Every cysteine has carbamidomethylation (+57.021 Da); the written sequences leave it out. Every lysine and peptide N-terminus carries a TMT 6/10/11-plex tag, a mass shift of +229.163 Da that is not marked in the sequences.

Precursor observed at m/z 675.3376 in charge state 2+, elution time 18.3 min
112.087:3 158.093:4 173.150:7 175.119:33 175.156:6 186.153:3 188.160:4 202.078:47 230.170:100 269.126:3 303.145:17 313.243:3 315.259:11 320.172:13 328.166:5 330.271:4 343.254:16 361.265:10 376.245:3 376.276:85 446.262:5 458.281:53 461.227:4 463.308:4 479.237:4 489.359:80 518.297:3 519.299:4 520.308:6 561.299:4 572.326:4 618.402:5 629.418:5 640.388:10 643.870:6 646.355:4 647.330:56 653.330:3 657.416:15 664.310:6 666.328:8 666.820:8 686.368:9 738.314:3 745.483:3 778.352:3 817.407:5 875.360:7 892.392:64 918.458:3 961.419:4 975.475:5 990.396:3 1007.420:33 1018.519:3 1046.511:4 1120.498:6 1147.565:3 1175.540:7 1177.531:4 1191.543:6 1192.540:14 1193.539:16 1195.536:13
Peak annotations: 175.119 -> y1 +R, 664.310 -> y6, 778.352 -> y7 +N, 892.392 -> y8 +N, 1007.420 -> y9 +N(+0.98), 343.254 -> b1 +L, 458.281 -> b2 +N(+0.98), 572.326 -> b3 +N, 686.368 -> b4 +N, 817.407 -> b5 +M, 918.458 -> b6 +T, 975.475 -> b7 +G, 1046.511 -> b8 +A, 158.093 -> y1-NH3, 875.360 -> y8-NH3, 990.396 -> y9-NH3, 315.259 -> a1, 1018.519 -> a8, 666.328 -> parent-H2O++, 666.820 -> parent-NH3++, 112.087 -> immonium R-NH3, 230.170 -> tag ion
Likeliest peptide: LN(+0.98)NNMTGAER
Conf.: 0.99
Formula: C51[13C]4H93N16[15N]O20S
Intensity explained: 43%
Bonds covered: 9 of 9
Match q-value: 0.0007

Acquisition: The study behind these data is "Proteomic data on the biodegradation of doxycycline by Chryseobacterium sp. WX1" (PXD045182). The sample is from Chryseobacterium sp. P567. Recorded for this sample: strain: WX1; material: cells; time: 24 h; medium: doxycycline degradation medium. Proteolytic enzyme: trypsin. Note that the data were acquired on Orbitrap Exploris 480 with HCD fragmentation.